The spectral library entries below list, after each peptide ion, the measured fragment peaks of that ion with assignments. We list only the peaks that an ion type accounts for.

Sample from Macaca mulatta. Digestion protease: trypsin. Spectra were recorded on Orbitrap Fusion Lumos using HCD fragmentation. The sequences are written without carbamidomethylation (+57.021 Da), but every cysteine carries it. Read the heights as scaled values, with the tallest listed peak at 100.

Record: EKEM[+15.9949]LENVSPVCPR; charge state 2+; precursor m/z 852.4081
240.135 32 b2-H2O
255.145 6 y2-NH3
258.145 9 b2
272.172 22 y2
277.085 9 internal-EM[+15.9949]
369.174 9 b3-H2O
387.189 19 b3
432.203 18 y3
470.226 8 b4-CH4SO
534.224 6 b4
628.326 72 y5
715.357 100 y6
776.352 6 b6
787.885 9 y13(2+)
814.426 37 y7
820.410 35 parent-CH4SO(2+)
843.408 17 parent-H2O(2+)
928.468 61 y8
1040.489 8 y9-NH3
1057.512 65 y9
1170.594 37 y10
1253.628 21 y11-CH4SO
1317.634 14 y11
1382.679 22 y12-CH4SO
1446.663 19 y12
How sure: secure, 99%

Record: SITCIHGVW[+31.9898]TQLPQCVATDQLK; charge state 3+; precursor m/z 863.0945
173.129 30 a2
198.123 8 internal-PQ-CO
226.119 19 internal-PQ
230.113 6 internal-TQ
386.151 9 internal-PQC
462.202 6 b4
485.215 9 internal-PQCV
503.282 7 y4
571.777 8 y10-NH3(2+)
580.294 49 y10(2+)
604.335 11 y5
675.369 19 y6
712.343 7 b6
769.371 6 b7
774.448 7 y7
868.438 13 b8
934.467 29 y8
1062.522 13 y9
1086.509 12 b9
1159.578 100 y10
1169.541 7 b10-H2O
1272.664 9 y11
1297.597 10 b11-H2O
1315.615 27 b11
1428.691 31 b12
How sure: probable, 90%